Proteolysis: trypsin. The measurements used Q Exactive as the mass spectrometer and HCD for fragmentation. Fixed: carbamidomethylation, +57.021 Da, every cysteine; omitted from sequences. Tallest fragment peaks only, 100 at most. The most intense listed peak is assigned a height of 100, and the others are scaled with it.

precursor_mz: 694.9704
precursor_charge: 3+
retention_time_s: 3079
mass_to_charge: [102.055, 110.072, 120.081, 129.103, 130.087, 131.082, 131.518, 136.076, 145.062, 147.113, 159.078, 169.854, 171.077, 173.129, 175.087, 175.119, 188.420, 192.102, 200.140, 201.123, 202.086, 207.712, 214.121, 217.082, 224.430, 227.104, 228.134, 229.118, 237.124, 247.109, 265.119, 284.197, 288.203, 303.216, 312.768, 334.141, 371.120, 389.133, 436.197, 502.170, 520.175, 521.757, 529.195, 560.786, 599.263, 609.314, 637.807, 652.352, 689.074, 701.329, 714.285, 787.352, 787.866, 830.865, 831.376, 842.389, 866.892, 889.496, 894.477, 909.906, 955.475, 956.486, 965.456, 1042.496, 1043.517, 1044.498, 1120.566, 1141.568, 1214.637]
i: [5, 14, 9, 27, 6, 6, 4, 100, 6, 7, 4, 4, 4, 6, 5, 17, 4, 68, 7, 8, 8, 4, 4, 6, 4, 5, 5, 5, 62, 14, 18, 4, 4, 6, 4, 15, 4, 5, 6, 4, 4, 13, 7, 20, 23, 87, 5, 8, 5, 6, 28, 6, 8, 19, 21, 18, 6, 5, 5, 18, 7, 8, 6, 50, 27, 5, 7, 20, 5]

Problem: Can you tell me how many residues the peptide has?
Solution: The peptide is 18 residues long.

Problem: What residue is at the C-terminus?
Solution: Arginine (R)

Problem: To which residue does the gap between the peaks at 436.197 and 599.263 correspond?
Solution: Peak-to-peak difference 163.066; matches tyrosine (Y), residue mass 163.063.

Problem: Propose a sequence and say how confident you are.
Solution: {"YTSASGDEMVSLKDYCTR": "90%"}

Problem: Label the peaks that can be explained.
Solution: 175.119 (y1) | 436.197 (y3) | 599.263 (y4) | 714.285 (y5) | 842.389 (y6) | 955.475 (y7) | 1042.496 (y8) | 521.757 (y8++) | 1141.568 (y9) | 701.329 (y11++) | 787.352 (y13++) | 830.865 (y14++) | 909.906 (y16++) | 265.119 (b2) | 247.109 (b2-H2O) | 334.141 (b3-H2O) | 237.124 (a2) | 131.082 (internal SA-CO) | 145.062 (internal SG) | 159.078 (internal SA) | 173.129 (internal SL-CO) | 201.123 (internal SL) | 389.133 (internal SGDE) | 102.055 (immonium E) | 136.076 (immonium Y) | 956.486 (y7 isotope)

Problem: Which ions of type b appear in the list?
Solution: b2.

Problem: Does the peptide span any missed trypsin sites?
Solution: 1, C-terminal to K13.

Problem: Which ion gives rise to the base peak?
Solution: The peak at m/z 136.076 comes from immonium Y, that is, the immonium ion of tyrosine.